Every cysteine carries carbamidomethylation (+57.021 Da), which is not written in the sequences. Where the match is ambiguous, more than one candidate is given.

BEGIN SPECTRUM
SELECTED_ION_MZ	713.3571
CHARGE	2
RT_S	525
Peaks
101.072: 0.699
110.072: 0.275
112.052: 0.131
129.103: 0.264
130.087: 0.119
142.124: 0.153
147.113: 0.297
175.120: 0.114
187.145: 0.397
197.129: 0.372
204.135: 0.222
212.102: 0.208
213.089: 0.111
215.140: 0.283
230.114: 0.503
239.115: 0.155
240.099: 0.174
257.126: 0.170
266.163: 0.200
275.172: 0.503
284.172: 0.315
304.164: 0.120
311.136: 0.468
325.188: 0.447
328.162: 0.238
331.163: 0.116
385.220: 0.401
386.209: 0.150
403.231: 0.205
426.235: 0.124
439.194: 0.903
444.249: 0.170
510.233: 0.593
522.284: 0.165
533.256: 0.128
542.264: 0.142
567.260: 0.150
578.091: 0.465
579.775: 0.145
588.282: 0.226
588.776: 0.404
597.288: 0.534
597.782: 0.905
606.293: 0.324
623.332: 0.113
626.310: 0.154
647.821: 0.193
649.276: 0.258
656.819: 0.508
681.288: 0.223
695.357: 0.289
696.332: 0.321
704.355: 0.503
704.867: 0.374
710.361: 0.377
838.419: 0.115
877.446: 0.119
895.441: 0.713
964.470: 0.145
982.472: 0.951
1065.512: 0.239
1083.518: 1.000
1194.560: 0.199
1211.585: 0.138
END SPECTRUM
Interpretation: LTQTSGQSTHTHK, secure, 99%
PTMs: none
Formula: C58H96N20O22
Error: -0.8 ppm
Species: Homo sapiens
Stretches of unproven order: none
Peak annotations:
mz,ion
101.072,immonium Q
110.072,immonium H
129.103,y1-H2O
130.087,y1-NH3
147.113,y1
187.145,a2
197.129,b2-H2O
212.102,TQ-H2O internal
215.140,b2
230.114,TQ internal
239.115,TH internal
266.163,y2-H2O
284.172,y2
325.188,b3-H2O
331.163,TQT internal
385.220,y3
426.235,b4-H2O
444.249,b4
522.284,y4
533.256,y10-H2O 2+
542.264,y10 2+
597.288,y11-H2O 2+
597.782,y11-NH3 2+
606.293,y11 2+
623.332,y5
656.819,y12 2+
704.355,prec-H2O 2+
710.361,y6
838.419,y7
895.441,y8
964.470,y9-H2O
982.472,y9
1065.512,y10-H2O
1083.518,y10
1194.560,y11-NH3
1211.585,y11

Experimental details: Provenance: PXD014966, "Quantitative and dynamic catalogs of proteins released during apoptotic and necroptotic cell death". The sample derives from Homo sapiens. Experimental condition: time: 1 h; method: label-free. Proteolysis: trypsin. The technique used to fragment the peptides was HCD.